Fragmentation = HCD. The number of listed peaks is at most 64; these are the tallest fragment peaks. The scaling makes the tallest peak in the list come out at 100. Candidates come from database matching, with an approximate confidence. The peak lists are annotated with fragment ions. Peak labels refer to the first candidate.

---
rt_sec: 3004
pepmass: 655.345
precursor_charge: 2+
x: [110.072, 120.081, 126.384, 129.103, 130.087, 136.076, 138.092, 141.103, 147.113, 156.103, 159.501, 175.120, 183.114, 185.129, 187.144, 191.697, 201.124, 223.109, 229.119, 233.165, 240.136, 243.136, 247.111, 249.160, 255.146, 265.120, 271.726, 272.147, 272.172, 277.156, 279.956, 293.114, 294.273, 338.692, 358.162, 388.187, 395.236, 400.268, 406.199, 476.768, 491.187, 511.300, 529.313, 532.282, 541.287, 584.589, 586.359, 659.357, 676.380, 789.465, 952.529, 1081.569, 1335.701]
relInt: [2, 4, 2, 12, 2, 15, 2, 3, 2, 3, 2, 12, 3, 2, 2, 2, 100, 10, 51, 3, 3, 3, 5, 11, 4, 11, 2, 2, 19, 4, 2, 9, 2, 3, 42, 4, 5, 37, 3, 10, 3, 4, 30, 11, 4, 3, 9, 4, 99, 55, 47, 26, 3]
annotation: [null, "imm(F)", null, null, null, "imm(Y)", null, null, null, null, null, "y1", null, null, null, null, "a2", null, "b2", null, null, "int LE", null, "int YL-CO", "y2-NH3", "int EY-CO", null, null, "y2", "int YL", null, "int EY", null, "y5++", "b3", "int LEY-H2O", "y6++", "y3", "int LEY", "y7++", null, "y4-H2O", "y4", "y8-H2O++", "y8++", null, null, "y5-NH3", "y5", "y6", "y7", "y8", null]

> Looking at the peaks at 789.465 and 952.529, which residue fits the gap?
The spacing of 163.064 matches tyrosine (Y), whose residue mass is 163.063.

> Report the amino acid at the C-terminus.
Residue: arginine (R).

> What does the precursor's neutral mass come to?
1308.675 Da, obtained as 2 × (m/z − 1.00728).

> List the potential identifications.
DLEYLFEKPR (confidence 99%)

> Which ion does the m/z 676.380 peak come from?
Assignment for m/z 676.380: y5, i.e. the last 5 residues (FEKPR), charge 1+.

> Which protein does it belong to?
Succinate dehydrogenase assembly factor 2, mitochondrial (SDHAF2, Q9NX18), residues 157 to 166.